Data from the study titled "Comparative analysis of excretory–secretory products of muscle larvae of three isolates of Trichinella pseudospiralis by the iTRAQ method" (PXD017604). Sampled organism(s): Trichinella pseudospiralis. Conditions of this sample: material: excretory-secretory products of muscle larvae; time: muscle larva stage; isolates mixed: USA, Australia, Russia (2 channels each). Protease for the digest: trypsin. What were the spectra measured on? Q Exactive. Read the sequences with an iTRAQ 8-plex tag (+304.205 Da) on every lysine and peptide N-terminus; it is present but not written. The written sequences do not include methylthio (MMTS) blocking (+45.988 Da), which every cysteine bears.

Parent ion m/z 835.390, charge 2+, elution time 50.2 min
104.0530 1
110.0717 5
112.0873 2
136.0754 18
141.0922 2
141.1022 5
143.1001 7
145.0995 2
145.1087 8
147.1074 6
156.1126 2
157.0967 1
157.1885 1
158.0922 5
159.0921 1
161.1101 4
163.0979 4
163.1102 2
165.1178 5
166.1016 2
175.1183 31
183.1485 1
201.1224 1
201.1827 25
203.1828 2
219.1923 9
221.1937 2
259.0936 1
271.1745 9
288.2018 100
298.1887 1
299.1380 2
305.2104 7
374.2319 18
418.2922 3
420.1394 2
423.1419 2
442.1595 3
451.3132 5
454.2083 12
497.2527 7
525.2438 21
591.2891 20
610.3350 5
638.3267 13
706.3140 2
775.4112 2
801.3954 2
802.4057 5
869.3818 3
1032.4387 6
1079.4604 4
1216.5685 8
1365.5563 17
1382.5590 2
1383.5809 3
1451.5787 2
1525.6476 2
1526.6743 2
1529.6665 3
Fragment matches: 175.1183 = y1; 288.2018 = y2; 591.2891 = y5; 706.3140 = y6; 869.3818 = y7; 1032.4387 = y8; 1216.5685 = y10; 454.2083 = b1; 525.2438 = b2; 638.3267 = b3; 801.3954 = b4; 1382.5590 = b9; 158.0922 = y1-NH3; 271.1745 = y2-NH3; 497.2527 = a2; 610.3350 = a3; 442.1595 = int YYD; 104.0530 = immonium M; 112.0873 = immonium R-NH3; 136.0754 = immonium Y; 305.2104 = whole tag
ID: CALYYDMGDIR [50%]; alternatively CAIYYDMGDIR [50%]
I/L variants: identical fragment masses.
Precursor neutral mass: 1668.765 Da